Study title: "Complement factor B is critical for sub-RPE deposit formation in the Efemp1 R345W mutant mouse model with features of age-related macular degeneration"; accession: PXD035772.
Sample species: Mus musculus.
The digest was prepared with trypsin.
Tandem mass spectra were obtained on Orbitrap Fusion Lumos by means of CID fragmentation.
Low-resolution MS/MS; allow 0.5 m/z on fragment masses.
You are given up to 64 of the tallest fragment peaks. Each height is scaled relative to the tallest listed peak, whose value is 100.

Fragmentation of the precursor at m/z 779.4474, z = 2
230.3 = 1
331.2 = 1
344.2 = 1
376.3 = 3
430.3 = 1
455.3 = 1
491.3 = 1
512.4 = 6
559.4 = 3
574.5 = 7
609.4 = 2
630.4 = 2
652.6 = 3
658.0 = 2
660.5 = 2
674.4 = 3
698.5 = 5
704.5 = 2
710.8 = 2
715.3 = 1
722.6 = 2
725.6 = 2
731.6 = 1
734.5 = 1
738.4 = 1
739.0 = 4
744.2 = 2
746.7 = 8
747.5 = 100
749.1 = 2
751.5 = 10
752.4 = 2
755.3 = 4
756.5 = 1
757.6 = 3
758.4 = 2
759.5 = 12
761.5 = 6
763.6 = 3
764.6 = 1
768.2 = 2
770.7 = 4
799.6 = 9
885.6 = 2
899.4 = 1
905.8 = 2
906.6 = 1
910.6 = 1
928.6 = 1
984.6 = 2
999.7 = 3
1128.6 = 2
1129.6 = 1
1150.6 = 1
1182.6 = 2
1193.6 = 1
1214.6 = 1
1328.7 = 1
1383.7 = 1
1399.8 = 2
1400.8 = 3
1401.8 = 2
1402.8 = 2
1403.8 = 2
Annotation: [(376.3, "y1"), (574.5, "y3"), (799.6, "y5"), (999.7, "y7"), (559.4, "b3"), (630.4, "b4"), (759.5, "b5"), (984.6, "b7"), (1182.6, "b9"), (770.7, "precursor-H2O 2+")]
Candidate: (+229.16)-TVEAEPQPTK(+229.16)
Certainty: 99%
Formula: C63[13C]8H118N14[15N]2O22
Theoretical neutral mass: 1556.8816 Da
Precursor mass error: -0.8 ppm
Matched intensity: 18%
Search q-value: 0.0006
Measured neutral mass: 1556.880 Da
Order not fixed by the main ion series: T1-E3, P6-Q7, P8-T9